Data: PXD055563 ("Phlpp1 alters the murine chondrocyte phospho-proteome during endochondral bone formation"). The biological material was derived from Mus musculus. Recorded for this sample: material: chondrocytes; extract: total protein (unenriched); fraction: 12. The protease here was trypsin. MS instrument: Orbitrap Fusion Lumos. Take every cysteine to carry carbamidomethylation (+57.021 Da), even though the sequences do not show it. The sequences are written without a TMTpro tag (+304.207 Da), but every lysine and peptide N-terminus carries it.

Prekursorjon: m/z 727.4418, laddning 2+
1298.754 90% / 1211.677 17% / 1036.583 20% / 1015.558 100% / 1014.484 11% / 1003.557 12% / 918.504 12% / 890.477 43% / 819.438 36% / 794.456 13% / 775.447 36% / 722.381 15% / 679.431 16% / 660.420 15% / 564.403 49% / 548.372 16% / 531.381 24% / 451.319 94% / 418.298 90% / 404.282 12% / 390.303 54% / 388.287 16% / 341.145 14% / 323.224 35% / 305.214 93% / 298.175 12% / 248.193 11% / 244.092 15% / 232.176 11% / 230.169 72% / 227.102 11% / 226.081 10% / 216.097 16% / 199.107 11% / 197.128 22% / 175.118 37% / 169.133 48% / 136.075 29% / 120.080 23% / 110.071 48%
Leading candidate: ILEDDLK
Probability correct: 0.99
PTMs: only the fixed ones
Chemical formula: C53[13C]14H114N10[15N]4O20
Calculated mass: 1452.8685 Da
Matched intensity: 43%
Bond coverage: 6 of 6
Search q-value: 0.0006
Protein: ATP-binding cassette sub-family E member 1 (Abce1, P61222)
Taxon: Mus musculus
Neutral mass: 1452.869 Da
Order not shown by the fragments: none
Fragment ions: 305.214 cleaved tag | 390.303 a1 | 418.298 b1 | 451.319 y1 | 531.381 b2 | 564.403 y2 | 660.420 b3 | 679.431 y3 | 775.447 b4 | 794.456 y4 | 890.477 b5 | 1003.557 b6 | 1036.583 y6